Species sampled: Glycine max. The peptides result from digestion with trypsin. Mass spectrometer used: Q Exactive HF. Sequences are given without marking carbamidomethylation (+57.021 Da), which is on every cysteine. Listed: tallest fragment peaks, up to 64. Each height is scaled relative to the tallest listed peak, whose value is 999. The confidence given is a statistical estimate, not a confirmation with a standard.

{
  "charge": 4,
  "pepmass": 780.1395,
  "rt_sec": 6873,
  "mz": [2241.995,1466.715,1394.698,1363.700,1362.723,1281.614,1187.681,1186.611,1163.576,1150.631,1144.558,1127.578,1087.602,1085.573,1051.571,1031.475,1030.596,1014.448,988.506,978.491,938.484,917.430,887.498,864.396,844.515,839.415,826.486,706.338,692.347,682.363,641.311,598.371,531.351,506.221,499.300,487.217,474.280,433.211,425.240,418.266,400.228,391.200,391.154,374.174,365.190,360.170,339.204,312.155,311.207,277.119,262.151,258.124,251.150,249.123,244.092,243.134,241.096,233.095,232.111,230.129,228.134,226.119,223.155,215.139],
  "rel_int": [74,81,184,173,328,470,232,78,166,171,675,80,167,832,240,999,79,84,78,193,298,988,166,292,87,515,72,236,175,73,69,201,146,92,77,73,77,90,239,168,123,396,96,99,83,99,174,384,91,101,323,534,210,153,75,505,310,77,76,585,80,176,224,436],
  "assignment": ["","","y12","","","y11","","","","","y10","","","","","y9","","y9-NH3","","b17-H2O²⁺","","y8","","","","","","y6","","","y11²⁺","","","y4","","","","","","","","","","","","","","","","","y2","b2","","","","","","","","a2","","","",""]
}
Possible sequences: {"WAFENLADKGDTIYVIHINPNSLDESR": "90%"}
Elemental formula: C139H209N37O45; Bond coverage: 9 of 26; Observed mass: 3116.529 Da; Order not fixed by the main ion series: W1-A2, F3-V15, P20-N21, S22-L23, D24-E25, S26-R27
Probably co-isolated: VVPDVLVFSSLEEK/2 at m/z 780.93, with y6 692.347, y7 839.415, y8 938.484, y9 1051.571, y10 1150.631, y12 1362.723